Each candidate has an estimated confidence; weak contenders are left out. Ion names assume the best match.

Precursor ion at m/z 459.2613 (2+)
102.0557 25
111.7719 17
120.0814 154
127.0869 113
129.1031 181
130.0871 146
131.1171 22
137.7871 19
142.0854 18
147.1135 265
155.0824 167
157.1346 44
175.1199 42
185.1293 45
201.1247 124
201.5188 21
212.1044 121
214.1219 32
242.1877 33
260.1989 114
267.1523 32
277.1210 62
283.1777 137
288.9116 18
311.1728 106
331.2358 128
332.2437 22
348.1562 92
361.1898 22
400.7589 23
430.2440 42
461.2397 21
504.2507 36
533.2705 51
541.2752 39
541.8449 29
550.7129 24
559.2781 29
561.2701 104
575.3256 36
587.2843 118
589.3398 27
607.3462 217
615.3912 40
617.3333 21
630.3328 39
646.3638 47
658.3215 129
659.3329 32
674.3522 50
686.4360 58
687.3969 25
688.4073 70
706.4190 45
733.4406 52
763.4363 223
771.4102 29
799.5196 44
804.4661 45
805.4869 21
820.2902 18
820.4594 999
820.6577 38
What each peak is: 147.11 is y1 +K | 260.20 is y2 +L | 331.24 is y3 +A | 607.35 is y5 +FE | 706.42 is y6 +V | 763.44 is y7 +G | 820.46 is y8 +G | 155.08 is b2 +PG | 212.10 is b3 +G | 311.17 is b4 +V | 587.28 is b6 +FE | 658.32 is b7 +A | 771.41 is b8 +L | 129.10 is y1-H2O | 130.09 is y1-NH3 | 242.19 is y2-H2O | 589.34 is y5-H2O | 688.41 is y6-H2O | 127.09 is a2 | 283.18 is a4 | 157.13 is int(AL-CO) | 185.13 is int(AL) | 214.12 is int(GGV) | 277.12 is int(FE) | 348.16 is int(FEA) | 361.19 is int(GGVF) | 461.24 is int(FEAL) | 102.06 is Imm-E | 120.08 is Imm-F
Possible identities:
  PGGVFEALK - 0.99
Theoretical neutral mass: 916.5018 Da
Mass error: +6.8 ppm
Intensity explained: 75%
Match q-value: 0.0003
Cleavage: one end was not made by the enzyme
Stretches of unproven order: F5-E6

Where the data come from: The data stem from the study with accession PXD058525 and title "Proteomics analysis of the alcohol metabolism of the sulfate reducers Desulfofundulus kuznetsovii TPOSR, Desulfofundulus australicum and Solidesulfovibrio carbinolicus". Recorded for this sample: material: cells; genotype: wild type; treatment: electron donor: methanol; dose: 20 mM; medium: sulfate basal medium with cobalt and vitamin B12; time: mid-exponential phase. Protease used: trypsin. The mass spectrometer used was Orbitrap Exploris 480, with HCD as the fragmentation method.